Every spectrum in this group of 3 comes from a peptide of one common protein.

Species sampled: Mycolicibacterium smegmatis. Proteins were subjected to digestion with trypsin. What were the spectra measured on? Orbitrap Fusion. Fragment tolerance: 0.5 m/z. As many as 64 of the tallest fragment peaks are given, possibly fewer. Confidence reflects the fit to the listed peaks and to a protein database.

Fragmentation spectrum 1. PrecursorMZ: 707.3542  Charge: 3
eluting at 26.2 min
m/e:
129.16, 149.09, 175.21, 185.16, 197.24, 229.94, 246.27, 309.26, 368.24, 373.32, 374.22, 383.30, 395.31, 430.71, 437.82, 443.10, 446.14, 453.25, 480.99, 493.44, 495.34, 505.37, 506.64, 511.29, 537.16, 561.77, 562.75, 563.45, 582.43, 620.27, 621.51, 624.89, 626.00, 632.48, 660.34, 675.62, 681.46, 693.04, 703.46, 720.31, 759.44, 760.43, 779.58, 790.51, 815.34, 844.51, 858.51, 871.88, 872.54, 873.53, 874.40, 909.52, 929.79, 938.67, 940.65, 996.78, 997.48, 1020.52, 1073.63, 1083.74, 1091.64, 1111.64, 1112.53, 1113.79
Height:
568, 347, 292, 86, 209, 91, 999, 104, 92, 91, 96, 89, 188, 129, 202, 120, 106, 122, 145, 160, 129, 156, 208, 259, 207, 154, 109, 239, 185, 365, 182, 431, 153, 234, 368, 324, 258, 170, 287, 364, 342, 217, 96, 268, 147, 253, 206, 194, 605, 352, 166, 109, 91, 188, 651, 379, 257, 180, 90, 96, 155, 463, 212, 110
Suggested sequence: TRDSSLVIHDDAEVAHAQR
Estimated confidence: confident
Not ruled out: none found
Marked peaks: 872.54 is b(8), 1111.64 is y(10), 624.89 is y(11)(2+), 660.34 is b(6), 620.27 is b(11)(2+), 720.31 is b(13)(2+), 873.53 is b(8) M+1, 759.44 is b(7), 175.21 is y(1), 511.29 is y(4), 681.46 is y(6), 844.51 is a(8), 760.43 is b(7) M+1, 1112.53 is y(10) M+1, 582.43 is y(5), 505.37 is b(9)(2+), 909.52 is b(17)(2+), 374.22 is y(3), 373.32 is b(3)

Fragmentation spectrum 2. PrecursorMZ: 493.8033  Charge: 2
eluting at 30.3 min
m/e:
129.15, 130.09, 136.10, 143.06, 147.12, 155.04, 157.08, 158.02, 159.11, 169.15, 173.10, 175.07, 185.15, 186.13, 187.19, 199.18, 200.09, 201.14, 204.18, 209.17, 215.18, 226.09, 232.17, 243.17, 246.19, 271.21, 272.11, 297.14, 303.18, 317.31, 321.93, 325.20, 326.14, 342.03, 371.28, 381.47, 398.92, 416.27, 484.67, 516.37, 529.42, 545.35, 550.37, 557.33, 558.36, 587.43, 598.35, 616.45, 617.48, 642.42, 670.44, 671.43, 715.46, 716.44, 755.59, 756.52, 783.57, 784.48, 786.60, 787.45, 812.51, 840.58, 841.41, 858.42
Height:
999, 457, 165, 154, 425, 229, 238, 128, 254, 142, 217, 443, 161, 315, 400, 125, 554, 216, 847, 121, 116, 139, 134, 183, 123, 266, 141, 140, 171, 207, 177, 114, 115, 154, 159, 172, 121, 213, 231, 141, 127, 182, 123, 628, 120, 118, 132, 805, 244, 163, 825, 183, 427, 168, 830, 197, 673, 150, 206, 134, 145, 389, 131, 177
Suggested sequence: KELITVAGR
Estimated confidence: probable
Not ruled out: none found
Marked peaks: 755.59 is b(7), 616.45 is y(6), 175.07 is y(1), 617.48 is y(6) M+1, 756.52 is b(7) M+1, 858.42 is y(8), 303.18 is y(3), 371.28 is b(3), 812.51 is b(8), 232.17 is y(2), 215.18 is y(2)-17

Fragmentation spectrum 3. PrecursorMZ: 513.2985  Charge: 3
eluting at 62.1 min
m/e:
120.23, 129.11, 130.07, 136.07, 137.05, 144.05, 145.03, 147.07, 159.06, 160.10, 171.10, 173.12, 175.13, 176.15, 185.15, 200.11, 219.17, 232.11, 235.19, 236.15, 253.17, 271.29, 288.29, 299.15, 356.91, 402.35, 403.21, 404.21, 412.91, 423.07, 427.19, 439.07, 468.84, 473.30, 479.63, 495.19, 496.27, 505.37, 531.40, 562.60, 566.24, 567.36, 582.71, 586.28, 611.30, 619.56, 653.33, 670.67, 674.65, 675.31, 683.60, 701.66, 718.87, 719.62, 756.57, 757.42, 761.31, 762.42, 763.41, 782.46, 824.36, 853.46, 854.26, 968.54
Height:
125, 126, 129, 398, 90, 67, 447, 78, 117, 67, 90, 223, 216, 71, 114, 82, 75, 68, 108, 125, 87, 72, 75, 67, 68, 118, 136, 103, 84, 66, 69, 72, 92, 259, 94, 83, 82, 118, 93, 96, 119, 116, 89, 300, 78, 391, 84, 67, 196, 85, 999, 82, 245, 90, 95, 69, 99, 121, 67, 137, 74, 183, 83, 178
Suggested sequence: TAQLRPDAVLANLR
Estimated confidence: confident
Not ruled out: none found
Marked peaks: 683.60 is y(12)(2+), 145.03 is a(2), 619.56 is y(11)(2+), 586.28 is y(5), 473.30 is y(4), 718.87 is y(13)(2+), 173.12 is b(2), 175.13 is y(1), 853.46 is b(8), 968.54 is y(9), 782.46 is b(7), 402.35 is y(3), 756.57 is y(7), 854.26 is b(8) M+1, 288.29 is y(2), 271.29 is y(2)-17

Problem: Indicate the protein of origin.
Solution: Medium/long-chain-fatty-acid--[acyl-carrier-protein] ligase MbtM (mbtM, A0QUA1).

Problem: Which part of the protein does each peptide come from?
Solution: TRDSSLVIHDDAEVAHAQR (123-141), TAQLRPDAVLANLR (169-182), KELITVAGR (419-427).

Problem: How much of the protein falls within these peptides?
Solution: 42/526 residues (8%).